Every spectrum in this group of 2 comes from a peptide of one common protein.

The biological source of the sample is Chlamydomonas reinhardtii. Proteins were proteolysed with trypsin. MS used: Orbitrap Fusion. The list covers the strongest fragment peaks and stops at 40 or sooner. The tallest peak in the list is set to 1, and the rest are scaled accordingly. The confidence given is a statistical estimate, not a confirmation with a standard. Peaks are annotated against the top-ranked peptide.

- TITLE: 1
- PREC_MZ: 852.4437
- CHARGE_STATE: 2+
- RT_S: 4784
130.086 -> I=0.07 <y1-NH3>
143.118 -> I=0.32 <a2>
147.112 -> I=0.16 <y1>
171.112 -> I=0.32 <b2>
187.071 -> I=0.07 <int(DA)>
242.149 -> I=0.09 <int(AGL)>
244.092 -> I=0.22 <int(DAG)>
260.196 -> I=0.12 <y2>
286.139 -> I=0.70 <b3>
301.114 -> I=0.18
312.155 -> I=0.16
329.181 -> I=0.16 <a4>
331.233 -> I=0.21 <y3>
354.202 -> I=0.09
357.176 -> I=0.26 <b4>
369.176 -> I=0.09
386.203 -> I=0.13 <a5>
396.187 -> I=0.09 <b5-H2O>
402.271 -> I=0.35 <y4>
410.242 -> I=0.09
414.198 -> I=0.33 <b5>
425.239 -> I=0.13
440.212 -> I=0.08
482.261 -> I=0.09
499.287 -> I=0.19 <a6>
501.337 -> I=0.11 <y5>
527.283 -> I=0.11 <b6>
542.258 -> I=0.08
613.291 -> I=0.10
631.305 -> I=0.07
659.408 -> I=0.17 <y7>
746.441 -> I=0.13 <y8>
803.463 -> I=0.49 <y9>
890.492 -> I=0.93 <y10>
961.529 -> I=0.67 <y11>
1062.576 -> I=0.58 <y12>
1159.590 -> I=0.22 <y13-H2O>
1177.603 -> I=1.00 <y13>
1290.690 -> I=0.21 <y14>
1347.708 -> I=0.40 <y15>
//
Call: GLDAGLDTASGSGTVAAIK (0.99)

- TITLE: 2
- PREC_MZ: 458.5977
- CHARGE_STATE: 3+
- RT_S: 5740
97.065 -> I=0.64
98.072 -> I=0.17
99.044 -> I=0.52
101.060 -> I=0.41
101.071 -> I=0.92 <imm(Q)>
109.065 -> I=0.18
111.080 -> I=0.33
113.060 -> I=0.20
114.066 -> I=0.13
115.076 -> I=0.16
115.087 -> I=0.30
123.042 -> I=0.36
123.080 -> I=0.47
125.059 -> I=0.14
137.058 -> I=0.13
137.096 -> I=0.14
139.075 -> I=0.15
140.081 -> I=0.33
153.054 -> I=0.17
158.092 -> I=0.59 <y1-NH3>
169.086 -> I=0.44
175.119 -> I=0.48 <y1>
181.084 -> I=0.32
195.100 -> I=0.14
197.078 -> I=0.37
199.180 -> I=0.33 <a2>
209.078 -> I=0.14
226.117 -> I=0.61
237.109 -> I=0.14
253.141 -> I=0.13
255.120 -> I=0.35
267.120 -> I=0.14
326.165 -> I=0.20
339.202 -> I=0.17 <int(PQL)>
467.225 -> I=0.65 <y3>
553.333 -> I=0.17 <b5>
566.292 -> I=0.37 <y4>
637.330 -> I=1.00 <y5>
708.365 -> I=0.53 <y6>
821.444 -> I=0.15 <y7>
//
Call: LLTPQLAAVYER (0.99)

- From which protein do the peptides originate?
  monodehydroascorbate reductase (NADH) (CHLRE_17g712100v5, A0A2K3CPN0).

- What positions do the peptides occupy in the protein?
  LLTPQLAAVYER (204-215), GLDAGLDTASGSGTVAAIK (424-442).

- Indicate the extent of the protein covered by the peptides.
  31 of 445 residues (7%).